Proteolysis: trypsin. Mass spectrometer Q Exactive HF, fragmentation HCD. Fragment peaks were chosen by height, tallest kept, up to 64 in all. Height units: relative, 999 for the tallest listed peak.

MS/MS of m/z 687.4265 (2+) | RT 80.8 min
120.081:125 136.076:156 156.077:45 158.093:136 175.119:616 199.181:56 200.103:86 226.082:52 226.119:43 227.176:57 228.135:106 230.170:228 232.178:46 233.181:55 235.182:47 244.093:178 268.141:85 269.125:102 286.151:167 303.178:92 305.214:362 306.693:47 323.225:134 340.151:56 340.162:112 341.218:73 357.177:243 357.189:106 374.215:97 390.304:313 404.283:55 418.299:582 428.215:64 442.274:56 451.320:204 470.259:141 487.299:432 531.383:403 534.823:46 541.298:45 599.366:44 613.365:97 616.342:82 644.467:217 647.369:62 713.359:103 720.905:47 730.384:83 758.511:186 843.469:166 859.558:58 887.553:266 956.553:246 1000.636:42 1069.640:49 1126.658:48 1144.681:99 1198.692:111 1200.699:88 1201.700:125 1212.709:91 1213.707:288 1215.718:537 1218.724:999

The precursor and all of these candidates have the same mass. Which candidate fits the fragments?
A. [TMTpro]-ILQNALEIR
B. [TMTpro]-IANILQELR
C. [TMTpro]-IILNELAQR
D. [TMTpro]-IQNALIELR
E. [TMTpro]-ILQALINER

Option: C; peptide: [TMTpro]-IILNELAQR.

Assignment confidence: 99%
Ions assigned: y1 = 175.119, b1 = 418.299, y4 = 487.299, b2 = 531.383, whole tag = 305.214, a1 = 390.304, b5 = 887.553, y8 = 956.553, int LNE = 357.177, b3 = 644.467, b4 = 758.511, int NE = 244.093, y2-NH3 = 286.151, y7 = 843.469, int ILNE = 470.259, y1-NH3 = 158.093, int LN = 228.135, y3-NH3 = 357.189, y6-NH3 = 713.359, y3 = 374.215, y2 = 303.178, int AQ = 200.103, y6 = 730.384, y5 = 616.342, int ILN = 341.218, int NELA = 428.215, a5 = 859.558, int IL = 227.176, int IL-CO = 199.181, int NE-H2O = 226.082, b6 = 1000.636